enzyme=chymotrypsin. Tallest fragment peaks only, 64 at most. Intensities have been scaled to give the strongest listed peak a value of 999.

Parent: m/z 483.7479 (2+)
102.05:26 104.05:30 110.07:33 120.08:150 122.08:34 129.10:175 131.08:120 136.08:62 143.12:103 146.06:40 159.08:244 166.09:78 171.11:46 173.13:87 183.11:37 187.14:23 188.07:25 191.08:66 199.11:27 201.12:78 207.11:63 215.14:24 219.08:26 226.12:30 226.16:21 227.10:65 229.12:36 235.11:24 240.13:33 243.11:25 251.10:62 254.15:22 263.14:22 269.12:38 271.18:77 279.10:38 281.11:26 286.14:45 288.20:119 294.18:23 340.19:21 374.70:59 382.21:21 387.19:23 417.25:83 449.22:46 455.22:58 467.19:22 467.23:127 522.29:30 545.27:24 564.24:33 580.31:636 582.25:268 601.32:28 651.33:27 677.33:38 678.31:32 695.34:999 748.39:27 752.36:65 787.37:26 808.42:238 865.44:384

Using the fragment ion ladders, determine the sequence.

The precursor is at m/z 483.7479, its charge is 2+, and its neutral mass is 965.481 Da.

For the y series, read from the C-terminus and start from water plus a proton (19.018):
y2 288.20: +269.18 = a gap that could be L/I + R
y3 417.25: +129.05 = E
y4 580.31: +163.06 = Y
y5 695.34: +115.03 = D
y6 808.42: +113.08 = L/I
y7 865.44: +57.02 = G
From the final y ion to the full peptide (MH+): 101.05 = T

b-ion series, N-terminus onward, starting at 1.007 (a proton):
b2 159.08: +158.07 = a gap that could be A + S, or G + T
b4 387.19: +228.11 = a gap that could be D + L/I, or E + V, or M + P

These singly charged ions give only part of the sequence: TGLDYE{269.18}. Any L could be I.

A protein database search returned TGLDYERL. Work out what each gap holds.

The gap of 269.18 is RL, calculated 269.185.
The whole peptide comes to 965.482 Da, against 965.481 measured.

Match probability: 99%
Labelled peaks:
mz,ion
102.05,immonium E
131.08,a2
136.08,immonium Y
143.12,int. GL-CO
159.08,b2
171.11,int. GL
201.12,int. LD-CO
229.12,int. LD
251.10,int. DY-CO
254.15,b3-H2O
271.18,y2-NH3
279.10,int. DY
286.14,int. GLD
288.20,y2
387.19,b4
417.25,y3
449.22,int. YER
564.24,int. DYER
580.31,y4
677.33,y5-H2O
678.31,y5-NH3
695.34,y5
808.42,y6
865.44,y7